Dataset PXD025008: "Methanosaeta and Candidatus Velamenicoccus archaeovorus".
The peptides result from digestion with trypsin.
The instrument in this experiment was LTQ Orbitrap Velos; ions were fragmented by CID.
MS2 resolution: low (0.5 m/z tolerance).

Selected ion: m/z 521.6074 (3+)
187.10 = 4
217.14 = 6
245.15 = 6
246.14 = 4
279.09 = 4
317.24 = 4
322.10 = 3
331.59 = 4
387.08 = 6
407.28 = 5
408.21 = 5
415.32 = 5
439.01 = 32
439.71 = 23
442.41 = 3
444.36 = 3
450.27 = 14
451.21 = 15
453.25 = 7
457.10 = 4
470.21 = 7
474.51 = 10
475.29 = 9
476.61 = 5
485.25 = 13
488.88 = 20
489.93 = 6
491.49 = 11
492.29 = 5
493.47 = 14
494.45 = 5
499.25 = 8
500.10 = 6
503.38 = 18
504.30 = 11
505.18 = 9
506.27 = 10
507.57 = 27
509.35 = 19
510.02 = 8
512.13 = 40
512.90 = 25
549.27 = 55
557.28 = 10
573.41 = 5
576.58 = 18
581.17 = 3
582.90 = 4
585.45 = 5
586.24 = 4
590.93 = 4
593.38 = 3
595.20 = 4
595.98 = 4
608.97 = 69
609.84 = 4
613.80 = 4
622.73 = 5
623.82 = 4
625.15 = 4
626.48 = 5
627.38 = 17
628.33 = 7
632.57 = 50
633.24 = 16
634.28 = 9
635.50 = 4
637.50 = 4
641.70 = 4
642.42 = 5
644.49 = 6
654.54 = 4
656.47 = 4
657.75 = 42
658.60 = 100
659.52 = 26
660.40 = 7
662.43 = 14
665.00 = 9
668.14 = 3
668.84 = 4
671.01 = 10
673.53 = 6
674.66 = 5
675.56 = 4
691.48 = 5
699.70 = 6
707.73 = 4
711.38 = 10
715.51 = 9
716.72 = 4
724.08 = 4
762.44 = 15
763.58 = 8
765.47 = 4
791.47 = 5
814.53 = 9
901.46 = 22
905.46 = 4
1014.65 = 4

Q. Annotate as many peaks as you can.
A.
| m/z | ion |
|---|---|
| 450.27 | y4+ |
| 549.27 | y5+ |
| 662.43 | y6+ |
| 791.47 | y7+ |
| 905.46 | y8+ |
| 668.84 | y12++ |
| 470.21 | b4+ |
| 557.28 | b5+ |
| 901.46 | b8+ |
| 451.21 | b8++ |

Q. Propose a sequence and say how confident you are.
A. {"LLDQSTNEIVMTAK": 0.99}

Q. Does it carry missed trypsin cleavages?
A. There are none.